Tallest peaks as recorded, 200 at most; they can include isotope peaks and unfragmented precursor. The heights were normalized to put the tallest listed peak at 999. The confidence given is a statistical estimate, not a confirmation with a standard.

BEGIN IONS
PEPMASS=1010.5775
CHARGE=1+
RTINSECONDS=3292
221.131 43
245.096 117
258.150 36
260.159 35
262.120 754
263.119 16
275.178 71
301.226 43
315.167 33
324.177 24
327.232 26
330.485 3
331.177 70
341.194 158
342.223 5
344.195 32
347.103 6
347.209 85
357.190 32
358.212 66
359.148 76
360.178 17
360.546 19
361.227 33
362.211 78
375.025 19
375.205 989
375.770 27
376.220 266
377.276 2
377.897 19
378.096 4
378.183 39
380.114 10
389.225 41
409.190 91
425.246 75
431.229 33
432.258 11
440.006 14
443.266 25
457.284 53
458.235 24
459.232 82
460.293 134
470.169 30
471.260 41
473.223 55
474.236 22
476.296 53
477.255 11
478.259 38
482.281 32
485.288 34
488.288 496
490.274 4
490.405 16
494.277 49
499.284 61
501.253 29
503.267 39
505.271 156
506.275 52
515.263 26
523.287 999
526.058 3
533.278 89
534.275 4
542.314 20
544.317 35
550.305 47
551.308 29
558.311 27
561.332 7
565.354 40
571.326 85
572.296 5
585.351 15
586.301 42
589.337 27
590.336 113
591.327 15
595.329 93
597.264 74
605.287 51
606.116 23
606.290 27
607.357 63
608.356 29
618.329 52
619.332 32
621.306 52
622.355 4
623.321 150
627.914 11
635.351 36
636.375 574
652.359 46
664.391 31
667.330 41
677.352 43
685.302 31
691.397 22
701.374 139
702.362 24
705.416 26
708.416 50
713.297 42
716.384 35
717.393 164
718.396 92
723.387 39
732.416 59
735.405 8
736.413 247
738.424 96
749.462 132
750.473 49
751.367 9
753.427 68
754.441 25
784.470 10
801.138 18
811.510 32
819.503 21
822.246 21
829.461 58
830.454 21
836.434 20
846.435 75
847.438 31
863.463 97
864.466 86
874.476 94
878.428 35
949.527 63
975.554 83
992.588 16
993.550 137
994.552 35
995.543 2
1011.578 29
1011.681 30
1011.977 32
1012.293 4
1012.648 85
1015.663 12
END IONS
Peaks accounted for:
- 275.178: y2 +QK
- 376.220: y3 +T
- 523.287: y4 +F
- 636.375: y5 +I
- 749.462: y6 +I
- 262.120: b2 +FN
- 375.205: b3 +I
- 488.288: b4 +I
- 635.351: b5 +F
- 736.413: b6 +T
- 358.212: y3-H2O
- 505.271: y4-H2O
- 471.260: b4-NH3
- 618.329: b5-NH3
- 347.209: a3
- 460.293: a4
- 607.357: a5
- 708.416: a6
- 993.550: precursor-NH3
- 344.195: IFT-H2O internal
- 362.211: IFT internal
- 490.274: IFTQ internal
- 263.119: b2 isotope
- 506.275: y4-H2O isotope
- 608.356: a5 isotope
- 619.332: b5-NH3 isotope
- 750.473: y6 isotope
- 994.552: precursor-NH3 isotope
- 995.543: precursor-NH3 2nd isotope
Match: FNIIFTQK, 0.99
Mods: none | Chemical formula: C49H75N11O12 | Monoisotopic mass: 1009.5597 Da | Precursor mass error: +10.4 ppm | Matched intensity: 53% | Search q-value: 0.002 | Protein match: Kinesin-like protein KIF1A (KIF1A, Q12756) | Residues: 221-228

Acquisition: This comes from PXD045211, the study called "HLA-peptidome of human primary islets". Sample source (organism): Homo sapiens. The spectra come from peptides that were not subjected to protease digestion. Acquisition instrument: timsTOF SCP.